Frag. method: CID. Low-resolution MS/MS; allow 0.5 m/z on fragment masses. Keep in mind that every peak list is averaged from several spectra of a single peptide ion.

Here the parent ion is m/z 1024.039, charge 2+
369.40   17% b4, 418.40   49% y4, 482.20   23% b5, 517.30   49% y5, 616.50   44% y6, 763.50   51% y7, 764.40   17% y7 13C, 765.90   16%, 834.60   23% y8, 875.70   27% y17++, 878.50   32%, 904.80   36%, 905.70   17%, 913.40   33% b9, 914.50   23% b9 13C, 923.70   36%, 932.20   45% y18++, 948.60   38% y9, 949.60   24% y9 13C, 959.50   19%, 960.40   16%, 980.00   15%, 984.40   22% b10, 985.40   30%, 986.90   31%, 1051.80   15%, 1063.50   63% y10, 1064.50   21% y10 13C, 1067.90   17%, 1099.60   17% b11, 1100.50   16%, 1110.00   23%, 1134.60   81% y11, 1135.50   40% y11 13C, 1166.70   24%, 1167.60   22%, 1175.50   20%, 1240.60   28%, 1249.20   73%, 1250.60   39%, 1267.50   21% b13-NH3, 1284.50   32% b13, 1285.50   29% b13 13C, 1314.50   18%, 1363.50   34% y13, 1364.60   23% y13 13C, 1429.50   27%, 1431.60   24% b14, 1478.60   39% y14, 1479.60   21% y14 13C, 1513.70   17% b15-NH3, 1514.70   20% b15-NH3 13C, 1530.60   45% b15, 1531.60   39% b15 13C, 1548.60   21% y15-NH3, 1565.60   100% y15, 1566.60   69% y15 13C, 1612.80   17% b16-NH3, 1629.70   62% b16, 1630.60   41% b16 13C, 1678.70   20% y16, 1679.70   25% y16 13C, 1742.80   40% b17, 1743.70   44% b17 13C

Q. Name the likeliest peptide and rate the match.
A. {"AILALSDNDADNAFVVLSAK": "almost certain"}